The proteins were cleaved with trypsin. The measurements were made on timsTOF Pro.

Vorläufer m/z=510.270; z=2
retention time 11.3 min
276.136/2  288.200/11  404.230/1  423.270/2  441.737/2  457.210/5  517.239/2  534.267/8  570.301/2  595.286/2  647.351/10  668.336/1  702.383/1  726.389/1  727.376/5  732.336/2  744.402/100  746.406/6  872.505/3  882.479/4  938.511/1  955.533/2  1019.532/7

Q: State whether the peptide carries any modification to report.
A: Yes. Present: oxidation on M1.

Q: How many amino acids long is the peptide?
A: 8 amino acid residues.

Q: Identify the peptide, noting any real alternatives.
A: M[Oxidation]KPIMDLR
Match confidence: 0.99

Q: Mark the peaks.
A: 744.402 (y6) | 288.200 (y2) | 647.351 (y5) | 534.267 (y4) | 1019.532 (precursor) | 727.376 (y6-NH3) | 457.210 (int PIMD) | 872.505 (y7) | 276.136 (b2) | 732.336 (b6) | 517.239 (y4-NH3) | 726.389 (y6-H2O) | 668.336 (b6-CH4SO)

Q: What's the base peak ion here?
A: At m/z 744.402 the ion is y6, which denotes the last 6 residues (PIMDLR), charge 1+.

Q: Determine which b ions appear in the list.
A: b2 and b6.

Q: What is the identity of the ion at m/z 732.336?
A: m/z 732.336 is due to b6, that is, the first 6 residues (MKPIMD), charge 1+.